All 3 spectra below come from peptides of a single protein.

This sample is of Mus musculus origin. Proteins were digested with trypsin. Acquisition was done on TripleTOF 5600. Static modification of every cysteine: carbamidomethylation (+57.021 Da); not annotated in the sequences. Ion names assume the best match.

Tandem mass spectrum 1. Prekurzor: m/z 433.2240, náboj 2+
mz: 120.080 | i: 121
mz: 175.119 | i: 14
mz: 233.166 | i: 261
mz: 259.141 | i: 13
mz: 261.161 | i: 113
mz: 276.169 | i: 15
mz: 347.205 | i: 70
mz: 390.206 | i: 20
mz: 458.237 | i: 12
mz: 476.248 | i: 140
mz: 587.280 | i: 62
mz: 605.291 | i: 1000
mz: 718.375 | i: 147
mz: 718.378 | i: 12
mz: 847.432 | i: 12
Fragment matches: y1 +R = 175.119 | y2 +T = 276.169 | y3 +A = 347.205 | y4 +E = 476.248 | y5 +E = 605.291 | y6 +L = 718.375 | b2 +FL = 261.161 | b3 +E = 390.206 | y2-NH3 = 259.141 | y4-H2O = 458.237 | y5-H2O = 587.280 | a2 = 233.166 | imm(F) = 120.080
Best hit: FLEEATR
Confidence: 0.99

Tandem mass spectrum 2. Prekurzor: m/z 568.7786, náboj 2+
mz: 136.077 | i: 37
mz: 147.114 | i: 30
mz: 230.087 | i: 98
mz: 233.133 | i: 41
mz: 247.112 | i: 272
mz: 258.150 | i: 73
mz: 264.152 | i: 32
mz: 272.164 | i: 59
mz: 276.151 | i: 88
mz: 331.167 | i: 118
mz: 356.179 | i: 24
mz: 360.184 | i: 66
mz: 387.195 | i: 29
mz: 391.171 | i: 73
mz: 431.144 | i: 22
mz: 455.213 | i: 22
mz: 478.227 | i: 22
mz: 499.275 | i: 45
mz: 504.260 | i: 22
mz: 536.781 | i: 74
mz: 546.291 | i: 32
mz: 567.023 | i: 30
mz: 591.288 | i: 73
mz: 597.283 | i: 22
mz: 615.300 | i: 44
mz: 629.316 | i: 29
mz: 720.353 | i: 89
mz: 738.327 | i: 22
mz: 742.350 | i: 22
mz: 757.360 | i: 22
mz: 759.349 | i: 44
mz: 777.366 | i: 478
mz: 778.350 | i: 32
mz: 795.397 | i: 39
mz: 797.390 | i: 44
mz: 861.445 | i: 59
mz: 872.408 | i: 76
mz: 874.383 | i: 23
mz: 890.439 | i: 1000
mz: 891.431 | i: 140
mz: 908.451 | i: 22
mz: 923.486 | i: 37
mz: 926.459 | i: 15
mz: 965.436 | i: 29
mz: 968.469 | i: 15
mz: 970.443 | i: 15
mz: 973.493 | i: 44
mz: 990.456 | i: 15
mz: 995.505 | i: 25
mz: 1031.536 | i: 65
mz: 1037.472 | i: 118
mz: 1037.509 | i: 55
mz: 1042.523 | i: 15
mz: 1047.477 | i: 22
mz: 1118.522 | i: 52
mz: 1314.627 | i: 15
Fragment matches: y1 +K = 147.114 | y2 +E = 276.151 | y4 +ID = 504.260 | y5 +S = 591.288 | y6 +E = 720.353 | y7 +G = 777.366 | y8 +I = 890.439 | y9 +M(ox) = 1037.472 | b2 +VM(ox) = 247.112 | b9 = 990.456 | y7-H2O = 759.349 | parent-CH4SO^2 = 536.781
Best hit: VM(ox)IGESIDEK
Confidence: 0.99

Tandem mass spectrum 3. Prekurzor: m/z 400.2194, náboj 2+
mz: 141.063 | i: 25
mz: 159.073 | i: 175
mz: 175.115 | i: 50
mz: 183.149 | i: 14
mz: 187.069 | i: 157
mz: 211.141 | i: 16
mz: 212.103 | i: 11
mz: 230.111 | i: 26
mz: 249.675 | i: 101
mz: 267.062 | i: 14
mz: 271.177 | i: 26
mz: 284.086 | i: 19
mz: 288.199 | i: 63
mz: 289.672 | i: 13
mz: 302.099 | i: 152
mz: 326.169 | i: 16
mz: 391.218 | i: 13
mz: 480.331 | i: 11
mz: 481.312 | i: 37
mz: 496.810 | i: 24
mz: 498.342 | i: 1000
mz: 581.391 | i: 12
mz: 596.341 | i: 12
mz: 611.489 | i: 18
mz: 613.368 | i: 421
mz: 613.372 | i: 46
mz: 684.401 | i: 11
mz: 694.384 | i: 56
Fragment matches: y2 +LR = 288.199 | y4 +PI = 498.342 | y4^2 = 249.675 | y5 +D = 613.368 | y6 +A = 684.401 | b2 +DA = 187.069 | b3 +D = 302.099 | y2-NH3 = 271.177 | y4-H2O = 480.331 | y4-NH3 = 481.312 | y5-NH3 = 596.341 | b3-H2O = 284.086 | a2 = 159.073 | parent-H2O^2 = 391.218 | int DPI = 326.169
Best hit: DADPILR
Confidence: 0.99

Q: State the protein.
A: Carbamoyl-phosphate synthase [ammonia], mitochondrial (Cps1, Q8C196).

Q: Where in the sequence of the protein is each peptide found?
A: FLEEATR (1151-1157), VMIGESIDEK (1282-1291), DADPILR (1320-1326).

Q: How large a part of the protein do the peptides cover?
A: The peptides cover 24 of the 1500 residues, i.e. 2%.